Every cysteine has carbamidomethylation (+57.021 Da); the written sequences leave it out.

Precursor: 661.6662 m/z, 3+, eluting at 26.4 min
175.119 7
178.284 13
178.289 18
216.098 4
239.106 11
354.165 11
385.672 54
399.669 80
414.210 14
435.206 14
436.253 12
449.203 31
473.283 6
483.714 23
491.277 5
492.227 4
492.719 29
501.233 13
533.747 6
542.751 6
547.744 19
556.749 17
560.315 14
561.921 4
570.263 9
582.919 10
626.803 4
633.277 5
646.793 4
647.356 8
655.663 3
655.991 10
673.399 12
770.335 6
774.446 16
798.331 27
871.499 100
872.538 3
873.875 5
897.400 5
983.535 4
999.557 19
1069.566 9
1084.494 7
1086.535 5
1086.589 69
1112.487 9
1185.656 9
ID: RAADSCHVSQPTLSGQIR
Estimated probability: 99%
Alternatives: nothing close
Theoretical neutral mass: 1981.9752 Da
Intensity explained: 73%
Bonds covered: 10 of 17
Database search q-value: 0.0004
Observed mass: 1981.977 Da
Ions assigned: y1 = 175.119, internal-SQ = 216.098, b7(2+) = 399.669, b4 = 414.210, y8(2+) = 436.253, b8(2+) = 449.203, y4 = 473.283, b9-18(2+) = 483.714, y9-18(2+) = 491.277, b9(2+) = 492.719, b10-18(2+) = 547.744, b10(2+) = 556.749, y5 = 560.315, b12-18(2+) = 646.793, precursor-18(3+) = 655.663, precursor-17(3+) = 655.991, y6 = 673.399, a7 = 770.335, y7 = 774.446, b7 = 798.331, y8 = 871.499, b8 = 897.400, y9 = 999.557, y10-17 = 1069.566, a10 = 1084.494, y10 = 1086.589, b10 = 1112.487, y11 = 1185.656

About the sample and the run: Species sampled: Escherichia coli. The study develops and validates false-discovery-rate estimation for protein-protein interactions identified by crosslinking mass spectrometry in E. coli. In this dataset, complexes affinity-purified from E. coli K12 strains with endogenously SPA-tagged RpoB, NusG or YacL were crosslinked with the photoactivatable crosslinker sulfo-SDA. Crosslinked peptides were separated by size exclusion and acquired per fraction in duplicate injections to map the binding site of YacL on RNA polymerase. Sample conditions: run type: fraction series; strain: K12; material: affinity pull-down eluate from cell lysate; genotype: SPA-tagged nusG; treatment: anti-FLAG pull-down, bait NusG; extract: sulfo-SDA crosslinked tryptic peptides, peptide size exclusion fraction; fraction: SEC fraction 10. Digested with trypsin. Acquisition was done on Orbitrap Fusion Lumos.